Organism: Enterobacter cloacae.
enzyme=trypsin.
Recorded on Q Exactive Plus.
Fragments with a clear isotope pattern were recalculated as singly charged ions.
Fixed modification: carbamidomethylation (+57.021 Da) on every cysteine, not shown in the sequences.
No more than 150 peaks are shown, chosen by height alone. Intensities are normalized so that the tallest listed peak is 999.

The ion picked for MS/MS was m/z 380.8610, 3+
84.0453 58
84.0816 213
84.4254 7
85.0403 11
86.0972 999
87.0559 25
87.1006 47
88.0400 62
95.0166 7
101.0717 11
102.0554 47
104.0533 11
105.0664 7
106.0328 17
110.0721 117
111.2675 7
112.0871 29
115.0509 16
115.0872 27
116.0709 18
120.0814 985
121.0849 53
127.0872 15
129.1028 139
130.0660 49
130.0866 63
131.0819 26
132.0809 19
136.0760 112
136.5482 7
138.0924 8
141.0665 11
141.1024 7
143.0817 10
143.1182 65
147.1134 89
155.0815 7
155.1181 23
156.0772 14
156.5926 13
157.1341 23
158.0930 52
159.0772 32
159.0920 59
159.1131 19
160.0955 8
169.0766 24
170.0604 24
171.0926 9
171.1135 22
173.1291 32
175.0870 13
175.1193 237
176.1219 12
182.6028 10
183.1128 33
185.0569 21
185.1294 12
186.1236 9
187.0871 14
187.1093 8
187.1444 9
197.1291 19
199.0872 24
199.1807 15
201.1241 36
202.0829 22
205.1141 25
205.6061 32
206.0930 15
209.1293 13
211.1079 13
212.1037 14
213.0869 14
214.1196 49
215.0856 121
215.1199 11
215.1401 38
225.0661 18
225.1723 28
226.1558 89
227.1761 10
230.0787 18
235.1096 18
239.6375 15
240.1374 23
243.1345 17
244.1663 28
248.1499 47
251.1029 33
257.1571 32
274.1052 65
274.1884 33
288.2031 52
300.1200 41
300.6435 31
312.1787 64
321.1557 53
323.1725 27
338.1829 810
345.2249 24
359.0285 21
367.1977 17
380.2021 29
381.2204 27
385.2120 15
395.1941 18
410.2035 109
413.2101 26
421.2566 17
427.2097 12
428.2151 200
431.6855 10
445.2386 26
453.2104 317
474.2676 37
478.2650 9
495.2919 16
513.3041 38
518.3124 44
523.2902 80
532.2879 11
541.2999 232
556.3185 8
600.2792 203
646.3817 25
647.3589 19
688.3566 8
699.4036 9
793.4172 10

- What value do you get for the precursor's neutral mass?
  Taking the proton mass 1.00728 off the m/z and then multiplying by 3 gives 1139.561 Da.

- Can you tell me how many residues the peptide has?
  9 residues.

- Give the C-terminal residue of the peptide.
  The residue is arginine (R).

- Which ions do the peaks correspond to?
  84.0816 is immonium K-NH3, 86.0972 is immonium L/I, 87.1006 is immonium L/I iso1, 88.0400 is immonium D, 105.0664 is b(2)-NH3^2, 112.0871 is immonium R-NH3, 120.0814 is immonium F, 121.0849 is immonium F iso1, 136.0760 is immonium Y, 158.0930 is y(1)-NH3, 171.0926 is b(3)^2, 173.1291 is internal-SI-CO, 175.1193 is y(1), 176.1219 is y(1) iso1, 183.1128 is internal-SI-H2O, 201.1241 is internal-SI, 205.6061 is b(4)-H2O^2, 209.1293 is b(2)-NH3, 213.0869 is internal-PD, 226.1558 is b(2), 300.1200 is internal-PDS, 300.6435 is y(4)^2, 321.1557 is y(2)-NH3, 323.1725 is b(3)-H2O, 338.1829 is y(2), 410.2035 is b(4)-H2O, 428.2151 is b(4), 453.2104 is y(3), 513.3041 is a(5), 523.2902 is b(5)-H2O, 541.2999 is b(5), 600.2792 is y(4)

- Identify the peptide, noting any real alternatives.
  KPDSIFDYR - very strong, 99%

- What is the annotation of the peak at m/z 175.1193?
  That's y(1) at m/z 175.1193, in other words the last residue (R), charge 1+.